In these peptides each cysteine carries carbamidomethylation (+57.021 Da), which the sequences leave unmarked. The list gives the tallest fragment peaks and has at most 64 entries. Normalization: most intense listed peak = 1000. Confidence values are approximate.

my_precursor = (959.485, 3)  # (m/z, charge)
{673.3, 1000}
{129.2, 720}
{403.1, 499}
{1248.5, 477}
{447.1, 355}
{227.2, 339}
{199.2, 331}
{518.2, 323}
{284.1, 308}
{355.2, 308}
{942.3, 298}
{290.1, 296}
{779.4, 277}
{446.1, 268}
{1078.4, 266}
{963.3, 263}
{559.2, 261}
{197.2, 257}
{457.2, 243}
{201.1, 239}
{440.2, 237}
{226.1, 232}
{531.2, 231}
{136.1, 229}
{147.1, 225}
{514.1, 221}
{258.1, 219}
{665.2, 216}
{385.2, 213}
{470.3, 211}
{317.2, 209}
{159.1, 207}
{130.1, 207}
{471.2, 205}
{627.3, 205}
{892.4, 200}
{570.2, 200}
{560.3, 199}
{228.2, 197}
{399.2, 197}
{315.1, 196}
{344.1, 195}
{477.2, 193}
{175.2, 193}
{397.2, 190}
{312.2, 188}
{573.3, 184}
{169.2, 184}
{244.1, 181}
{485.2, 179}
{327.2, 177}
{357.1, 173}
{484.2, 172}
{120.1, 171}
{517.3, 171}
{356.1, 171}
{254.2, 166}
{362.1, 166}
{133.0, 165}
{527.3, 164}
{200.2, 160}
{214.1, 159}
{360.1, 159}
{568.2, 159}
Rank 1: KILDPWLYSIDSLSEWHTSSLEEK, fairly confident, 90%
PTMs: none | Molecular formula: C132H198N30O42 | Monoisotopic mass: 2875.4280 Da | Explained intensity: 27% | Protein's organism: Salmonella phage | Precursor neutral mass: 2875.433 Da | Residues whose order the peaks leave open: K1-L3, W6-D11, S12-H17, T18-S20, L21-E23
Annotation: 147.1 is y1, 518.2 is y4, 397.2 is y7^2, 355.2 is b3, 470.3 is b4, 284.1 is b5^2, 673.3 is b11^2, 129.2 is y1-18, 258.1 is y2-18, 214.1 is a2, 327.2 is a3, 136.1 is immonium Y, 159.1 is immonium W

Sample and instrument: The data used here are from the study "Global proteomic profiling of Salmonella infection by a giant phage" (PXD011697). Sample source (organism): Salmonella phage SPN3US. Sample details: material: cells; medium: M9CA medium with glucose. Peptides were generated by digestion with trypsin. Source instrument: Orbitrap Fusion Lumos. Fragment masses are of low resolution, good to about 0.5 m/z.